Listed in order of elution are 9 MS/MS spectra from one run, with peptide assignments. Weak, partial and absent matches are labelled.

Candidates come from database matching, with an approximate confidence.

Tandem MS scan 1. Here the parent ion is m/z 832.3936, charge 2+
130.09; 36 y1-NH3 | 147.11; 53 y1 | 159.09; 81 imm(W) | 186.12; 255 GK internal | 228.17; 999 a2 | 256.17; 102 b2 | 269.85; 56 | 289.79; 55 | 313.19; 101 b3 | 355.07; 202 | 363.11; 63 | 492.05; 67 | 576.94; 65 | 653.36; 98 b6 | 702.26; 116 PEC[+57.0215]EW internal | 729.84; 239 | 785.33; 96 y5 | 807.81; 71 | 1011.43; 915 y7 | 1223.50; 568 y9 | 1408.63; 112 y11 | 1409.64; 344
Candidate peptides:
1. [+57.0215]-VVGKPDPEC[+57.0215]EWYK - 70%

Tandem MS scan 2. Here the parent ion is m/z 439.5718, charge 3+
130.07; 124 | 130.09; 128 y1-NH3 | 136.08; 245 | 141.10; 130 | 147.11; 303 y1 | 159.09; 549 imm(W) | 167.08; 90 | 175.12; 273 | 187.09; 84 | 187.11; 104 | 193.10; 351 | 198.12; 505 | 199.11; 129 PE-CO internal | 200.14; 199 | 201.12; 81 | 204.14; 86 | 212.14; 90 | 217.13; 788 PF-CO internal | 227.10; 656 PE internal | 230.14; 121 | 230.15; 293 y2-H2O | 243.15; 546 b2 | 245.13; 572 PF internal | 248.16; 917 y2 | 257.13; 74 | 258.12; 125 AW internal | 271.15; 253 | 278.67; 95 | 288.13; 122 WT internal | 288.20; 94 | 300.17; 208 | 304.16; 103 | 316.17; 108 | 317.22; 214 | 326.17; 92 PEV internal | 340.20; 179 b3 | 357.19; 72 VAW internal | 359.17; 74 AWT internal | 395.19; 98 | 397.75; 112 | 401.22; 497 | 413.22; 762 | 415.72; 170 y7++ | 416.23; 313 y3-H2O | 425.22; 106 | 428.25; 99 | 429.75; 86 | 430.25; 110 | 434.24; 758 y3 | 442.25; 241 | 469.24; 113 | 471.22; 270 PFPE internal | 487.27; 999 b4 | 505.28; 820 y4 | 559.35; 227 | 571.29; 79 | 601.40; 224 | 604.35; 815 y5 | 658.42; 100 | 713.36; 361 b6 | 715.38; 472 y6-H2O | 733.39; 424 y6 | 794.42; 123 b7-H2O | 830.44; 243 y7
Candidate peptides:
1. [+57.0215]-GKPFPEVAWTK - 70%

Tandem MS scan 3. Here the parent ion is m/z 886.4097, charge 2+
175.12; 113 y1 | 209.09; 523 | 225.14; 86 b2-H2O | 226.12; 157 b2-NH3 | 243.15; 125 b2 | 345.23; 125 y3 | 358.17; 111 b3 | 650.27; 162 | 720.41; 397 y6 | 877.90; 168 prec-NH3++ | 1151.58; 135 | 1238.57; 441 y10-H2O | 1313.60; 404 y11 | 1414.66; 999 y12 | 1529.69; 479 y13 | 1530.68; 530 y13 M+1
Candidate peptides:
1. NKDTGT[+27.9949]YEDFVEGLR - 35%

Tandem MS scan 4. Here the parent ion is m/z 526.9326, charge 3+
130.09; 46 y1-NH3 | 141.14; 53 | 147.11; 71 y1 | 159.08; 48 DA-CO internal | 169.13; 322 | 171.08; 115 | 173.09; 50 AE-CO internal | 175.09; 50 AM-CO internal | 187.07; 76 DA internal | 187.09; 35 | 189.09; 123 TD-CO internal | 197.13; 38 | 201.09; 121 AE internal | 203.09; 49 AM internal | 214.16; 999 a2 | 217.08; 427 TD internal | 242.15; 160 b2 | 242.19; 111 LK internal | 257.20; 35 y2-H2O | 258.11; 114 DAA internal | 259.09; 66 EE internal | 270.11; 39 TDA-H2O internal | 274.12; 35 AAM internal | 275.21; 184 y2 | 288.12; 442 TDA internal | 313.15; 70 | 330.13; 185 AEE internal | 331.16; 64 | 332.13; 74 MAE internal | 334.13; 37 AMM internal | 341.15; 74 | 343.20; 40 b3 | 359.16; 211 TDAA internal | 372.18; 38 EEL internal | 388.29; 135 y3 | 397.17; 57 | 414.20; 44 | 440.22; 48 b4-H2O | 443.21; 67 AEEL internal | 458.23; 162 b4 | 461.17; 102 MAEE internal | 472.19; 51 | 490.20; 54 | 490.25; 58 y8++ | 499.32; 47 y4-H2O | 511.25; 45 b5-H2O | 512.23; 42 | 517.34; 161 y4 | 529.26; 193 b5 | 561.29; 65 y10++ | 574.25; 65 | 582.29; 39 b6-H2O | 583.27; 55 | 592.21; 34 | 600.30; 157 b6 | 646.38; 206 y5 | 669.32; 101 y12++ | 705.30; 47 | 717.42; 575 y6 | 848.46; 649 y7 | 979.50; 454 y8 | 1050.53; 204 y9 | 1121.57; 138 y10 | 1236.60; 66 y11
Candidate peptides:
1. [+57.0215]-AITDAAMMAEELKK - 70%

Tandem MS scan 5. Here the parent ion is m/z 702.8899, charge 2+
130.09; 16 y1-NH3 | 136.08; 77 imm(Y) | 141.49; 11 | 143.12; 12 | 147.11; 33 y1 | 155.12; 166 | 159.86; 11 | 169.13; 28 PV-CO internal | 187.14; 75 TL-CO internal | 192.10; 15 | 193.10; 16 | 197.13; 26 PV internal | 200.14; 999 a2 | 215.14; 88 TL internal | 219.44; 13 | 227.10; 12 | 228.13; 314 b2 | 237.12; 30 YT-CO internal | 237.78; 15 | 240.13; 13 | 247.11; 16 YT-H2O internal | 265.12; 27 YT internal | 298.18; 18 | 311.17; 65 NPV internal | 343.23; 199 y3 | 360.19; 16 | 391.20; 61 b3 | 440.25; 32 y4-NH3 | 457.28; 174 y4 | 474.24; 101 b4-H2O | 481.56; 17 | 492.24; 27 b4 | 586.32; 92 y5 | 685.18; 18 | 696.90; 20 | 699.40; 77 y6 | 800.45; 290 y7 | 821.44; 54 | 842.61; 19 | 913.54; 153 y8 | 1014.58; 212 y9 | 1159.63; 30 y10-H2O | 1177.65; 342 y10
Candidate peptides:
1. [+57.0215]-GIYTLTLENPVK - 65%

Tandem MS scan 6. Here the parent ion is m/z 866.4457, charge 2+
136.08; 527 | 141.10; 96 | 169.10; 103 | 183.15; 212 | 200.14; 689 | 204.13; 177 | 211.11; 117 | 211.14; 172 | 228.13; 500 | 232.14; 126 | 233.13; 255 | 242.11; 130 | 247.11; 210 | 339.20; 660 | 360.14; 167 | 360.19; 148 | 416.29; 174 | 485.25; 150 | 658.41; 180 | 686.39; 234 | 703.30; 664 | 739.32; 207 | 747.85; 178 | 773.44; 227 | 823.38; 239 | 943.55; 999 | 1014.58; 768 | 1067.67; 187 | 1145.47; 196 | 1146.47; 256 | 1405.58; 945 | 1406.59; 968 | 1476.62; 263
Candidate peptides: not identified

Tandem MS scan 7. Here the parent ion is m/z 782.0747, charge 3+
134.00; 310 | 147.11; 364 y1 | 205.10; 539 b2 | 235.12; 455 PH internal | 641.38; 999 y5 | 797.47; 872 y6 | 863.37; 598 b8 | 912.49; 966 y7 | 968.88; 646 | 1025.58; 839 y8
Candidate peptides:
1. FGADIC[+57.0215]QAELTIIDK[+27.9949]PHFIK - 40%

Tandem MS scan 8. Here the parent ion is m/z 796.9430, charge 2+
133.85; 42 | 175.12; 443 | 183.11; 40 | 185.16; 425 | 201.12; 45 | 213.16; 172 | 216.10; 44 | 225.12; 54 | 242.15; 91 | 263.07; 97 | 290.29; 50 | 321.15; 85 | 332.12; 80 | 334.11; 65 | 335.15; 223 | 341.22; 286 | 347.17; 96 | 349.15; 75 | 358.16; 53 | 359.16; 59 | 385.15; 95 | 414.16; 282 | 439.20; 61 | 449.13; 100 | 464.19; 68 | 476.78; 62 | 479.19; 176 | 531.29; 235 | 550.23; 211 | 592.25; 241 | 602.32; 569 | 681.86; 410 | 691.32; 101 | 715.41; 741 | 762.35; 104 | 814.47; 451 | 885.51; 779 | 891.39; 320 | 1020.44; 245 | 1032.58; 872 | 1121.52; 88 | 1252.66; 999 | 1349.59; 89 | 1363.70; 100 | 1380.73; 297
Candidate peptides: unidentified

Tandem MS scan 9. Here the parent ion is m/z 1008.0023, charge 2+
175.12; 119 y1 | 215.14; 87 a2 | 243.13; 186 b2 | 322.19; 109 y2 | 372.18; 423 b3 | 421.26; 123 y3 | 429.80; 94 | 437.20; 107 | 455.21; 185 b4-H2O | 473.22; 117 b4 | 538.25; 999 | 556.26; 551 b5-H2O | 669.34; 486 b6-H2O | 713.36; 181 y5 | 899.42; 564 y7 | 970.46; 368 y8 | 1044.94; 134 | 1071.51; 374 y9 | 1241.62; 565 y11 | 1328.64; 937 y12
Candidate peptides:
1. [+27.9949]-TLETTISGLTAGEEYVFR - 85%
Calculated mass: 2013.9895 Da | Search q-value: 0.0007 | Species: Mus musculus | Order not shown by the fragments: T1-L2, T5-I6, G8-L9, G12-E13, E14-Y15

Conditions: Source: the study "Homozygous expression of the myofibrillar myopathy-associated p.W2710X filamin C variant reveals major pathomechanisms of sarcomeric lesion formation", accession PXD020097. This sample is of Mus musculus origin. The study examines homozygous knock-in mice carrying the myofibrillar myopathy-associated filamin C p.W2711X truncation to uncover mechanisms of sarcomeric lesion formation. Type I and type II fibers were laser-microdissected from soleus muscle of homozygous and wild-type mice and compared by label-free spectral-counting proteomics. Conditions of this sample: material: soleus muscle fiber sarcoplasm, laser-microdissected; extract: tryptic digest. Proteolytic enzyme: trypsin. Mass spectrometer used: Q Exactive.